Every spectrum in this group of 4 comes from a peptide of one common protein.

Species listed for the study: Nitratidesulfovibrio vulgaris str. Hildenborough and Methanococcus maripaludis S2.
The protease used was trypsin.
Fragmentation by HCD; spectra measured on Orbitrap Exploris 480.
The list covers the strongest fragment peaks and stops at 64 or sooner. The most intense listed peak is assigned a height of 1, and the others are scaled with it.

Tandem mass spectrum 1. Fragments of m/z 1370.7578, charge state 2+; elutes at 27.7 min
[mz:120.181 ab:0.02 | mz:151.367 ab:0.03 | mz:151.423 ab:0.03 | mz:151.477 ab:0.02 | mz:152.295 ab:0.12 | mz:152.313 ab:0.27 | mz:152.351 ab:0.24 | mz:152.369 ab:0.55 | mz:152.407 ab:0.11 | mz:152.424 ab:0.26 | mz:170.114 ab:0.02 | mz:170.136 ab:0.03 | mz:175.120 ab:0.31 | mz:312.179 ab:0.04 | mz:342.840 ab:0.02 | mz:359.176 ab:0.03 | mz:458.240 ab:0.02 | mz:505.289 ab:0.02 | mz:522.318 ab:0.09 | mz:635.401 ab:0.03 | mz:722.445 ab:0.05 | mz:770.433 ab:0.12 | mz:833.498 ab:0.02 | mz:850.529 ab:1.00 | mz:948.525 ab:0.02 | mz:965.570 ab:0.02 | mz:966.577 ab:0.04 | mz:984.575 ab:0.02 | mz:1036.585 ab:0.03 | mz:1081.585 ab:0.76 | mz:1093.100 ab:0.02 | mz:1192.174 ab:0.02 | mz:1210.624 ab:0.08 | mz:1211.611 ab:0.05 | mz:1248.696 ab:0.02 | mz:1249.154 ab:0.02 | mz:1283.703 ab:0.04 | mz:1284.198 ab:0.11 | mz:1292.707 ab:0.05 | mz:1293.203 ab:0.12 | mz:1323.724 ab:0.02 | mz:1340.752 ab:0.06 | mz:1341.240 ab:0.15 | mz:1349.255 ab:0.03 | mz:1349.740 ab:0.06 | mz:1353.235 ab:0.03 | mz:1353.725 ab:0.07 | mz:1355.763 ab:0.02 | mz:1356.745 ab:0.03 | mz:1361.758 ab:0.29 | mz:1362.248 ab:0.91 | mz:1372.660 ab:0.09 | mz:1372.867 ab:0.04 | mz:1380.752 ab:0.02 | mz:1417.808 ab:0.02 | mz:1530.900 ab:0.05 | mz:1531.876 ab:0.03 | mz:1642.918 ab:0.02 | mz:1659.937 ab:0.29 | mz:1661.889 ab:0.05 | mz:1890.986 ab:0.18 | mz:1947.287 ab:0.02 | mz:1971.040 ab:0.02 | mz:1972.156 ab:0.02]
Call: IMNVVGRPVDELGPINADKSLPIHR (prob. 99%)
Labelled peaks:
y7 850.529
precursor-NH3++ 1362.248
b10 1081.585
y1 175.120
precursor-H2O++ 1361.758
y15 1659.937
b18 1890.986
b7 770.433
b24++ isotope 1284.198
y4 522.318
b11 1210.624
y14 1530.900
y6 722.445
b24++ 1283.703
b9 966.577
y2 312.179
y9 1036.585
b3 359.176
y5 635.401
y7-NH3 833.498
b12 1323.724
y13 1417.808
y8 965.570
y4-NH3 505.289
y15-NH3 1642.918
y18 1971.040
y8-NH3 948.525
b4 458.240
b13 1380.752
y23++ 1248.696

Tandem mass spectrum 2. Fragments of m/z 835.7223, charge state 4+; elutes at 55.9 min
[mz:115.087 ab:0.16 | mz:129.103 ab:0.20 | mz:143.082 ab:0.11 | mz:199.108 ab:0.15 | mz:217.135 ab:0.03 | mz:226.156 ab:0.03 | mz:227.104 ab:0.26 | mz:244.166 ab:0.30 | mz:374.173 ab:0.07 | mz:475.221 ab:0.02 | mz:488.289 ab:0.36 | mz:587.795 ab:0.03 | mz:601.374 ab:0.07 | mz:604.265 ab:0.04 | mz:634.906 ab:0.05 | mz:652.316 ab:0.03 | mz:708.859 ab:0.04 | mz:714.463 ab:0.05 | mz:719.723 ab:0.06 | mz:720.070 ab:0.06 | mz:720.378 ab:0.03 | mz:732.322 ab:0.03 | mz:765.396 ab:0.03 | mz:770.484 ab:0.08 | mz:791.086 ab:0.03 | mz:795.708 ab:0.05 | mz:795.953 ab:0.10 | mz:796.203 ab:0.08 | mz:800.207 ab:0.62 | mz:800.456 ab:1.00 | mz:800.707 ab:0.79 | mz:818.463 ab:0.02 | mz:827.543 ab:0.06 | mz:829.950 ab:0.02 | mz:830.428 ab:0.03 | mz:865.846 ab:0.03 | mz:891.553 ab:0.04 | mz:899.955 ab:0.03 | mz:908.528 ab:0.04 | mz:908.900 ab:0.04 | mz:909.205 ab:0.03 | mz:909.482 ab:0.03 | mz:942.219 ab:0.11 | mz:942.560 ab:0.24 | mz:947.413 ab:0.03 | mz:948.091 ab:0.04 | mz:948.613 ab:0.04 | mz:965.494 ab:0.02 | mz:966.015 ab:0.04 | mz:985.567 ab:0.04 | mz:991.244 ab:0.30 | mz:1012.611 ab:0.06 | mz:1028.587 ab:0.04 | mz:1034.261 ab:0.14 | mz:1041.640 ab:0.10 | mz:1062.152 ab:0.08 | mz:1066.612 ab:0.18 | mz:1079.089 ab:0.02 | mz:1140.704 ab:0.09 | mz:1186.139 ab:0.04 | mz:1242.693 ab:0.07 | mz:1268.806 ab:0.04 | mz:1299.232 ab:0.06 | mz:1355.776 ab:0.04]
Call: AAPEFTEQNTKVELLETGIKVVDLLIPFPK (prob. 99%)
Labelled peaks:
y28++++ isotope 800.456
y28++++ 2nd isotope 800.707
y28++++ 800.207
y4 488.289
y2 244.166
y26+++ 991.244
y8 942.560
y1-H2O 129.103
y28+++ 1066.612
a2 115.087
y27+++ 1034.261
y25+++ 942.219
b2 143.082
y9 1041.640
y10 1140.704
y14++ 770.484
y19++ 1062.152
y5 601.374
int. PEF 374.173
y18++ 1012.611
y7 827.543
y11++ 634.906
y6 714.463
y16++ 891.553
y17++ 948.091
y11 1268.806
y24+++ 908.528
int. PEFTE 604.265
y2-H2O 226.156
int. PEFTEQ 732.322
int. PEFT 475.221

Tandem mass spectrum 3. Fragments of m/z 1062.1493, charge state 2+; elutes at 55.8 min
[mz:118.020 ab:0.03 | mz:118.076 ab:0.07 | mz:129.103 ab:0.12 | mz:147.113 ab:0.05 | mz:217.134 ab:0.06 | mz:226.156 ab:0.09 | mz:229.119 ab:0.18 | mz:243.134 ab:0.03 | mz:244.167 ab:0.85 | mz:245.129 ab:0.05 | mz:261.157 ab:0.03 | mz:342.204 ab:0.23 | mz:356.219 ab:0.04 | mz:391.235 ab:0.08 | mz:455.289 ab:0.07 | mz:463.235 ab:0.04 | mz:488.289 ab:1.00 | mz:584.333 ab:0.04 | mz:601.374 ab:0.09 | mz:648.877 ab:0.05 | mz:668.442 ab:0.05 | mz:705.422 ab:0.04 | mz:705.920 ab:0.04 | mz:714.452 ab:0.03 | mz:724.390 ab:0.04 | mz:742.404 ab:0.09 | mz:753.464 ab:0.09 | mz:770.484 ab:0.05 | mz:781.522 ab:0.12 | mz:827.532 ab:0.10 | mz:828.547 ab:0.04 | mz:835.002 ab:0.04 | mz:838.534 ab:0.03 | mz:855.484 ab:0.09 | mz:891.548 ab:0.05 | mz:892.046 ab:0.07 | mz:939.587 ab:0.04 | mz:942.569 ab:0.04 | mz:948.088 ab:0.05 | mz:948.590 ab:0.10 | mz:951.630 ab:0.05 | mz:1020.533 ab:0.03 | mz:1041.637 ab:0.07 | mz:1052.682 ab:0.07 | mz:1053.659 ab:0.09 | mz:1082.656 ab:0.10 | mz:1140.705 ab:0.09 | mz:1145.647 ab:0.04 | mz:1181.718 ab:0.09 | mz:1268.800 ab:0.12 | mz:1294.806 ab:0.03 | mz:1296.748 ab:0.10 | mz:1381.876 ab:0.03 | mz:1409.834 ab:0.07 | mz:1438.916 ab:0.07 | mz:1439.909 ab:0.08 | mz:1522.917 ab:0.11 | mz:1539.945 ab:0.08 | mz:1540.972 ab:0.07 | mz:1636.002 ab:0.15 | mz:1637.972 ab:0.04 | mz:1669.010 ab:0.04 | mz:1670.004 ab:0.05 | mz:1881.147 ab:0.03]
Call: VELLETGIKVVDLLIPFPK (prob. 99%)
Labelled peaks:
y4 488.289
y2 244.167
b3 342.204
b2 229.119
b15 1636.002
y11 1268.800
y1-H2O 129.103
b14 1522.917
b12 1296.748
y17++ isotope 948.590
b10 1082.656
y7 827.532
y2-H2O 226.156
b8 855.484
y10 1140.705
b11 1181.718
y5 601.374
b7 742.404
y3 391.235
y14 1539.945
y13 isotope 1439.909
y9 1041.637
b4 455.289
y13 1438.916
y16++ isotope 892.046
b13 1409.834
int. PF-CO 217.134
y14++ 770.484
y17++ 948.088
int. PF 245.129
y1 147.113
y15 isotope 1670.004
b12++ 648.877
y16++ 891.548
b5 584.333
y17-NH3++ 939.587
int. ELL 356.219
b7-H2O 724.390
b13++ isotope 705.920
y15 1669.010
y8 942.569
b13++ 705.422
y15++ 835.002
y12 1381.876
int. EL 243.134
y6 714.452
Likely also present: LARLEAVPEDMLMEVDKVLQSQLIAMGGK (3+), giving y3 261.157, y5 463.235, b7 753.464, y11 1145.647

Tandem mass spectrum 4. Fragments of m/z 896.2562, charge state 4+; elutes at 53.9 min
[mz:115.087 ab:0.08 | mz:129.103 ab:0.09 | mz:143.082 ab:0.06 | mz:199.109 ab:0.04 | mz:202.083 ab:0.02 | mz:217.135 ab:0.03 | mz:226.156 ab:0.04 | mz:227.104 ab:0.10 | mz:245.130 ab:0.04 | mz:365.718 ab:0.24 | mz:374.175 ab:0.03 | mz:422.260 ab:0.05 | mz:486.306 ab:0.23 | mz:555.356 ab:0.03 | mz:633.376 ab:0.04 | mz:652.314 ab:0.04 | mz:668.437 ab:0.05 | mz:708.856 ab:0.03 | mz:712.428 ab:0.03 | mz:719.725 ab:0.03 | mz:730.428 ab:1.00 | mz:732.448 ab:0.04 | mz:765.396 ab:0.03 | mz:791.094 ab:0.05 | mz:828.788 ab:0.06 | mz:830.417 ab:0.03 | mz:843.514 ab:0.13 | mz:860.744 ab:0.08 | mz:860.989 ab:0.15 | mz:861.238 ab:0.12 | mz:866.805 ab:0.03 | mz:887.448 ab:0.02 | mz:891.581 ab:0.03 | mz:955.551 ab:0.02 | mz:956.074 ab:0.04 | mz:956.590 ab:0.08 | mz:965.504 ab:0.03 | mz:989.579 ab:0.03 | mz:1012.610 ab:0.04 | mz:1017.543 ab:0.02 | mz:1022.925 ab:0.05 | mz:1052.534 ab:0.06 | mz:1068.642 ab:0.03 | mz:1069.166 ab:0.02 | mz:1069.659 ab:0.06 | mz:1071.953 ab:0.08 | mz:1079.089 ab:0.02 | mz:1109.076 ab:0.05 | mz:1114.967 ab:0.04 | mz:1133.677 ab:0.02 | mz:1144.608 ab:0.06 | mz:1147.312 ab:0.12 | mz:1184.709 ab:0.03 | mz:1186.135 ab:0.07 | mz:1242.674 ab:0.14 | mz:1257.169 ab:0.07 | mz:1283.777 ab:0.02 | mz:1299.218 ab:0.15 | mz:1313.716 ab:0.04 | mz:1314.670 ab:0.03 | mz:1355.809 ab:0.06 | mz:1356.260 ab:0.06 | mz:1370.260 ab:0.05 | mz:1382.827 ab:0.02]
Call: AAPEFTEQNTKVELLETGIKVVDLLIPFPKGGK (prob. 99%)
Labelled peaks:
y7 730.428
y7++ 365.718
y5 486.306
y8 843.514
y31+++ 1147.312
int. PE 227.104
y1-H2O 129.103
y29+++ 1071.953
y9 956.590
a2 115.087
b23++ 1257.169
b2 143.082
y20++ isotope 1069.659
y8++ 422.260
y28+++ 1022.925
b25++ 1370.260
b24++ 1313.716
y18++ 956.074
y6 633.376
y30+++ 1114.967
int. PK 226.156
int. PF 245.130
y19++ 1012.610
int. PE-CO 199.109
int. PEF 374.175
int. PF-CO 217.135
y11 1184.709
y12 1283.777
y20++ 1069.166
y21++ 1133.677

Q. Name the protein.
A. ATP synthase subunit beta (atpD, Q72E04, Nitratidesulfovibrio vulgaris).

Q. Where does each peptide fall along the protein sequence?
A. IMNVVGRPVDELGPINADKSLPIHR (94-118), AAPEFTEQNTKVELLETGIKVVDLLIPFPK (119-148), AAPEFTEQNTKVELLETGIKVVDLLIPFPKGGK (119-151), VELLETGIKVVDLLIPFPK (130-148).

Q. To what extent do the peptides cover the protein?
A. The sequence coverage is 58 of 470 residues, equal to 12%.